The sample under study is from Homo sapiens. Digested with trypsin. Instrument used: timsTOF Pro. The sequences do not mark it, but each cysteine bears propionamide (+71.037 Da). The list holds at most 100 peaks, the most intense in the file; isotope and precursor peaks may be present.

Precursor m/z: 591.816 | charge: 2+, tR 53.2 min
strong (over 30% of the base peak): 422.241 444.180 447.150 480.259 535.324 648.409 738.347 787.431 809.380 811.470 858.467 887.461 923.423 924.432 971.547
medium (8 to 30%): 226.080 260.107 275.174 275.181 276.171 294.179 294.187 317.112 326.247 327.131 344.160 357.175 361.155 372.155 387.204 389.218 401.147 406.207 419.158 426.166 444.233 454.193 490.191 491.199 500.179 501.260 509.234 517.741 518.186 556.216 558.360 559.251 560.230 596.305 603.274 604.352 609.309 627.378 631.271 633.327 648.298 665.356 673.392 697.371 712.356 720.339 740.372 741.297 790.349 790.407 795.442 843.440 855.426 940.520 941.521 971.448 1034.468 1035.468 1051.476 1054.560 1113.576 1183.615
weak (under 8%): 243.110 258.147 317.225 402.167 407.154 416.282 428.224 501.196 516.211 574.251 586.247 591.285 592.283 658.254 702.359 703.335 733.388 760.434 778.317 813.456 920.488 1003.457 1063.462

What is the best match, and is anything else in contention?
AGNEYLIFQK (very strong)

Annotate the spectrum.
226.080 b3-NH3, 243.110 b3, 258.147 y2-NH3, 275.174 y2, 344.160 a4, 372.155 b4, 389.218 IFQ internal, 422.241 y3, 518.186 b5-NH3, 535.324 y4, 631.271 b6-NH3, 648.298 b6, 648.409 y5, 811.470 y6, 940.520 y7, 1054.560 y8

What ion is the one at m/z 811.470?
The signal at m/z 811.470 is annotated y6: the last 6 residues (YLIFQK), charge 1+.